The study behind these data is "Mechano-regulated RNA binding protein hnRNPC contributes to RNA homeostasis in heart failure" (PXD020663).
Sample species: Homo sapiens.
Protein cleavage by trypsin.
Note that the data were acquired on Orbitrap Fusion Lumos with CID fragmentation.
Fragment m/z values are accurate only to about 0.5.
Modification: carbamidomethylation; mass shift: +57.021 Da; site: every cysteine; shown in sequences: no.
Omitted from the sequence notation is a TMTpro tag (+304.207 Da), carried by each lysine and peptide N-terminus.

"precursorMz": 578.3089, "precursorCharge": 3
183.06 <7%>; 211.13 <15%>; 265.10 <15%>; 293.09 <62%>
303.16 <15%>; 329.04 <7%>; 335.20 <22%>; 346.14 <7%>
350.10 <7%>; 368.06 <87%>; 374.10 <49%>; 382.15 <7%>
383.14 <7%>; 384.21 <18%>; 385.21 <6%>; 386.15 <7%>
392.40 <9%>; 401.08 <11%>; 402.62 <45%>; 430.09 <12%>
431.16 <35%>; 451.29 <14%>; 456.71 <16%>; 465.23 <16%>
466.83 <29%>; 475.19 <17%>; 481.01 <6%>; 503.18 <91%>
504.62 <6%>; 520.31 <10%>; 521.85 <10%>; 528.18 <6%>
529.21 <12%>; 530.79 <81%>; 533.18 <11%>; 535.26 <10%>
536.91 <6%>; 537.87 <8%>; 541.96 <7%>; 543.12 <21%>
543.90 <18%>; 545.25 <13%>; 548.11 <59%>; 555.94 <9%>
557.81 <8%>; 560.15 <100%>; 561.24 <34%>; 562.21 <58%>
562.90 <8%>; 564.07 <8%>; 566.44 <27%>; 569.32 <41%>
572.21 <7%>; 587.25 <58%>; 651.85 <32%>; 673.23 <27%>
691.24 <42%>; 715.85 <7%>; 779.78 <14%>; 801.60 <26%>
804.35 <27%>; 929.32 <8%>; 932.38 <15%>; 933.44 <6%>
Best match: QEELQQLEQQR
Posterior probability: 99%
Modified residues: only the fixed ones
Elemental formula: C66[13C]7H122N20[15N]2O26
Calculated mass: 1731.9076 Da
Precursor error: -1.6 ppm
Share of listed intensity explained: 45%
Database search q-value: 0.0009
From protein: Plectin (PLEC, Q15149)
Taxon: Homo sapiens
Peak assignments: 560.15 -> y4 | 530.79 -> b6^2+ | 562.21 -> b2 | 587.25 -> b7^2+ | 691.24 -> b3 | 431.16 -> y3 | 561.24 -> y4 isotope | 651.85 -> b8^2+ | 466.83 -> b5^2+ | 673.23 -> y5 | 804.35 -> b4 | 543.12 -> y4-NH3 | 465.23 -> y7^2+ | 303.16 -> y2 | 932.38 -> b5 | 779.78 -> b10^2+ | 545.25 -> b2-NH3 | 401.08 -> y6^2+ | 521.85 -> y8^2+ or b6-H2O^2+ | 929.32 -> y7 | 715.85 -> b9^2+ | 572.21 -> prec-H2O^3+ | 933.44 -> b5 isotope